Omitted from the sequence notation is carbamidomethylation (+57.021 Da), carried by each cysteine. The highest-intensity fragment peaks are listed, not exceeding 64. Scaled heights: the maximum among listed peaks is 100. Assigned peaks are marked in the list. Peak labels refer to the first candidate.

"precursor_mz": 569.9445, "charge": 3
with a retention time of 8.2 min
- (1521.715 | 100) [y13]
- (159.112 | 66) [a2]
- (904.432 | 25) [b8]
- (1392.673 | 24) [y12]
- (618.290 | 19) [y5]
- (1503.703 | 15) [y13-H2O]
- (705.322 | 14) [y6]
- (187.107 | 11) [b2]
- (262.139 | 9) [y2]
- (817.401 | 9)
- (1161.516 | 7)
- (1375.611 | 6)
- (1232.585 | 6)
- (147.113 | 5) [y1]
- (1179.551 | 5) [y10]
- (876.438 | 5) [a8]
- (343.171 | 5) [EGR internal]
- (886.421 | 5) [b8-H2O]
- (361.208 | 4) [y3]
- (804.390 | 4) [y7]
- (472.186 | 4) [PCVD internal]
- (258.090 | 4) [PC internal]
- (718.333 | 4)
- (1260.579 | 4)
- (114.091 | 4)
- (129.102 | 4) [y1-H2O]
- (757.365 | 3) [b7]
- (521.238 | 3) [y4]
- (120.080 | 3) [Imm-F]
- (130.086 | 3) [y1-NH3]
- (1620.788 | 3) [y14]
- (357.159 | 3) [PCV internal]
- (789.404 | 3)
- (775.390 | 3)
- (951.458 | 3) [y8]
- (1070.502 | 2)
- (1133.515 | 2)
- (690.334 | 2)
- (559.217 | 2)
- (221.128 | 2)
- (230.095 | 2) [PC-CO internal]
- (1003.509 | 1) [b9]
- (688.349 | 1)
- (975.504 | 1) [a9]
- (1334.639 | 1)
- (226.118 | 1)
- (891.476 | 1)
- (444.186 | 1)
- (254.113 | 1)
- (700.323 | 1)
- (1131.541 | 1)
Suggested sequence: SVEGRPMFVSPCVDK (99%)
Mods: only the fixed ones
Formula: C73H118N20O23S2
Explained intensity: 85%
Backbone bonds with an ion: 12 of 14
Observed mass: 1706.812 Da

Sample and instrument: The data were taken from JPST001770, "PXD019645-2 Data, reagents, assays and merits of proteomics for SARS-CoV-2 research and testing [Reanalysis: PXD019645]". The sample was digested using trypsin. Acquired on Orbitrap Fusion Lumos.